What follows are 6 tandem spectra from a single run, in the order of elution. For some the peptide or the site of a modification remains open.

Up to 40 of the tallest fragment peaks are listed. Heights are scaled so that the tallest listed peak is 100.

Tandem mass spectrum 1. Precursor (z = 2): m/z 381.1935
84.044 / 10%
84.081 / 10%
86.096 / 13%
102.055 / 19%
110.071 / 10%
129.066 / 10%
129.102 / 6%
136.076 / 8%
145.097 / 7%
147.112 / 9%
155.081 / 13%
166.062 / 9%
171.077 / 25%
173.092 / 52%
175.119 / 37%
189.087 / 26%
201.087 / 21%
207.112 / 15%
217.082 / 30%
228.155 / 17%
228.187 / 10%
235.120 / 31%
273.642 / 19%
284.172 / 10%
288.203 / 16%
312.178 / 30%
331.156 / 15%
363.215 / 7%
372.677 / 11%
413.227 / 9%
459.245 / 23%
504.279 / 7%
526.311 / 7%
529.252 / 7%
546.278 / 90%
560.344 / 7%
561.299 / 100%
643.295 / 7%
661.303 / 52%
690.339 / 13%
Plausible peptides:
#1 AEGSEIR (confidence 0.99)
Explained intensity: 37%
Protein: Protein disulfide-isomerase (P4HB, A0A9L0RNA6)
Location: 106-112
Order not shown by the fragments: S4-E5
Explained peaks: y1 +R (175.12), y2 +I (288.20), y4 +SE (504.28), y5 +G (561.30), y6 +E (690.34), b2 +AE (201.09), a2 (173.09), parent-NH3++ (372.68), imm E-H2O (84.04), imm L/I (86.10), imm E (102.06)

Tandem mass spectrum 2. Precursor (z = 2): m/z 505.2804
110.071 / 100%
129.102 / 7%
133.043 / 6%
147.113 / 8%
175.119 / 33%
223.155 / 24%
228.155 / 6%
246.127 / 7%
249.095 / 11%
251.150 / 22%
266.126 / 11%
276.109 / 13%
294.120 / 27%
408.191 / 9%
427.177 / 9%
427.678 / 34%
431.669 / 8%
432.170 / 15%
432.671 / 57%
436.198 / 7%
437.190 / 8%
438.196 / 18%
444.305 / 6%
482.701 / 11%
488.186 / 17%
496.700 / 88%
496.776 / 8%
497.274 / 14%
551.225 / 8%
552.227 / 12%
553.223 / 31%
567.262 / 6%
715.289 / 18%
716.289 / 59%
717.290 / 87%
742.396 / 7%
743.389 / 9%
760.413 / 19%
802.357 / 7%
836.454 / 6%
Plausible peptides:
#1 HLAEDIRR (confidence 0.80)
#2 HLGEERLR (confidence 0.05)
More than one peptide fits the precursor and some of the fragments.
Explained peaks under the best match: y1 +R (175.12), y3 +IR (444.31), b2 +HL (251.15), y6-NH3 (742.40), a2 (223.16), parent-NH3++ (496.78), imm H (110.07)

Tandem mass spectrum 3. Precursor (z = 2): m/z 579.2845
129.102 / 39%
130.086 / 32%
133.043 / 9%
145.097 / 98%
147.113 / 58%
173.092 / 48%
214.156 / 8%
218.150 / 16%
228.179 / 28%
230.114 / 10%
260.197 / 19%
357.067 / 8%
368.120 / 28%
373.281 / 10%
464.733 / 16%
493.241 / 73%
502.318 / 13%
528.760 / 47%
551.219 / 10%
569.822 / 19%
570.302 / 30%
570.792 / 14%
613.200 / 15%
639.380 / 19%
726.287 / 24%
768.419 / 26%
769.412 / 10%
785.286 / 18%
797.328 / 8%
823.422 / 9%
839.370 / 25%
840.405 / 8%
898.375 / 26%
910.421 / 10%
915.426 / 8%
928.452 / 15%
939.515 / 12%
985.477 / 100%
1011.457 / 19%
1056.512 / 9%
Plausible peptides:
#1 TAGC[Carbamidomethyl]EHELLK (confidence 0.99)
Explained intensity: 71%
Protein: Cysteine rich secretory protein 2 (CRISP2, F7DBP4)
Location: 269-278
Order not shown by the fragments: none
Explained peaks: y1 +K (147.11), y2 +L (260.20), y3 +L (373.28), y4 +E (502.32), y5 +H (639.38), y6 +E (768.42), y7 +C[Carbamidomethyl] (928.45), y7++ (464.73), y8 +G (985.48), y8++ (493.24), y9 +A (1056.51), y9++ (528.76), b2 +TA (173.09), b3 +G (230.11), b7 (785.29), b8 +L (898.38), b9 +L (1011.46), y1-H2O (129.10), y1-NH3 (130.09), a2 (145.10), imm C(cam) (133.04)

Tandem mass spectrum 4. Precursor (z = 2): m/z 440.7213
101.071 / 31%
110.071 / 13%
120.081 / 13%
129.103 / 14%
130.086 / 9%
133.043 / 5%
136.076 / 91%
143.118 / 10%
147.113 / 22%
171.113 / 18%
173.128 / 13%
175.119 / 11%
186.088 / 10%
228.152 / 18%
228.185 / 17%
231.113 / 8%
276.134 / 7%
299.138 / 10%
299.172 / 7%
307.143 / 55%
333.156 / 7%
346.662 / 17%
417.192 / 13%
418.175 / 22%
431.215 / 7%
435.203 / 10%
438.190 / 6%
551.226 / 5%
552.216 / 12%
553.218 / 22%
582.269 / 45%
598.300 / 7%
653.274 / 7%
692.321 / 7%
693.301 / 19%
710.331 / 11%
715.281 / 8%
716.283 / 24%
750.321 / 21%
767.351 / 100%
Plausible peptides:
#1 LGQFQC[Carbamidomethyl]K (confidence 0.99)
Explained intensity: 60%
Protein: Low-density lipoprotein receptor-related protein 2 (LRP2, F6ZGI6)
Location: 3561-3567
Order not shown by the fragments: none
Explained peaks: y1 +K (147.11), y2 +C[Carbamidomethyl] (307.14), y3 +Q (435.20), y4 +F (582.27), y5 +Q (710.33), y6 +G (767.35), b2 +LG (171.11), b3 +Q (299.17), y1-H2O (129.10), y1-NH3 (130.09), y3-H2O (417.19), y3-NH3 (418.18), y5-NH3 (693.30), y6-NH3 (750.32), a2 (143.12), int. GQ (186.09), int. QF (276.13), int. GQF (333.16), imm Q (101.07), imm F (120.08), imm C(cam) (133.04)

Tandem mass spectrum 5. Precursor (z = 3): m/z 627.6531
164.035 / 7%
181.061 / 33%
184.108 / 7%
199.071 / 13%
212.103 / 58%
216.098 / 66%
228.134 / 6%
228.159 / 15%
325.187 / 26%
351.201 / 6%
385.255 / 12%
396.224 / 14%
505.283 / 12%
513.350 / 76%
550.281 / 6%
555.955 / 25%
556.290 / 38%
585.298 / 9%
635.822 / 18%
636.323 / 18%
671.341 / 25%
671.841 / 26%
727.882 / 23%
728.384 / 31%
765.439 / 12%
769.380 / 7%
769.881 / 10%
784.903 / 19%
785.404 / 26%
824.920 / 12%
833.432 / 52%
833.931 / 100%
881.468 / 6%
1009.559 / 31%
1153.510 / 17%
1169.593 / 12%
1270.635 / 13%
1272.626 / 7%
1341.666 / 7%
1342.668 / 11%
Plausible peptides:
#1 SQPNLATC[Carbamidomethyl]PFHDPLRK (confidence 0.99)
Explained intensity: 85%
Protein: Cystatin C (CST3, A0A3Q2I5T2)
Location: 101-116
Order not shown by the fragments: S1-Q2, P9-F10, H11-D12, P13-K16
Explained peaks: y4 (513.35), y6 +HD (765.44), y8 +PF (1009.56), y8++ (505.28), y9 +C[Carbamidomethyl] (1169.59), y9++ (585.30), y10 +T (1270.64), y10++ (635.82), y11 +A (1341.67), y11++ (671.34), y12++ +L (727.88), y13++ +N (784.90), y14++ +P (833.43), y14+++ (555.96), b2 +SQ (216.10), y14-NH3++ (824.92), b2-NH3 (199.07), int. PN-CO (184.11), int. PN (212.10), int. NL (228.13), int. PNL (325.19), int. PNLA (396.22), y14+++ isotope (556.29), y10++ isotope (636.32), y11++ isotope (671.84), y12++ isotope (728.38), y13++ isotope (785.40), y14++ isotope (833.93)

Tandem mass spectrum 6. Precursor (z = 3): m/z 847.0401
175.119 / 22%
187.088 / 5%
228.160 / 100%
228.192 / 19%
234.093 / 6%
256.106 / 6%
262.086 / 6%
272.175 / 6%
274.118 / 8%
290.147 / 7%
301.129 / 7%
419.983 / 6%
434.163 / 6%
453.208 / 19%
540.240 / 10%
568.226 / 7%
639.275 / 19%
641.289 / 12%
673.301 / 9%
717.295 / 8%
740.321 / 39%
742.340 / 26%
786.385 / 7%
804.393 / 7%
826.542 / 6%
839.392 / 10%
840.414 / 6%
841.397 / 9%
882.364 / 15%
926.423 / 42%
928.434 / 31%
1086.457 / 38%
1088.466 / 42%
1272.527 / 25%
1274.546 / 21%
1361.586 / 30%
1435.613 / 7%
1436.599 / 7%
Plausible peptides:
#1 C[Carbamidomethyl]TTAGSLLWNYWC[Carbamidomethyl]SVTADYDR (confidence 0.99)
Explained intensity: 40%
Order not shown by the fragments: C1-T2, T3-L8, W9-Y11, A17-D18
Explained peaks: y1 +R (175.12), y2 +D (290.15), y3 +Y (453.21), y5 +AD (639.28), y6 +T (740.32), y7 +V (839.39), y8 +S (926.42), y9 +C[Carbamidomethyl] (1086.46), y10 +W (1272.53), b2 +C[Carbamidomethyl]T (262.09), b8 (804.39), b7-H2O (673.30), b8-H2O (786.39), a2 (234.09), int. WN (301.13)

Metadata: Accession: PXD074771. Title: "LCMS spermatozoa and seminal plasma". The biological material was derived from Equus caballus. Paired proteomic comparison of seminal plasma and spermatozoa fractions obtained from the same ejaculates of adult stallions. The aim is to compare abundance-based functional specialization between the two semen compartments. Recorded for this sample: material: seminal plasma. Proteolysis was carried out with trypsin. Tandem mass spectra were obtained on Q Exactive HF by means of HCD fragmentation.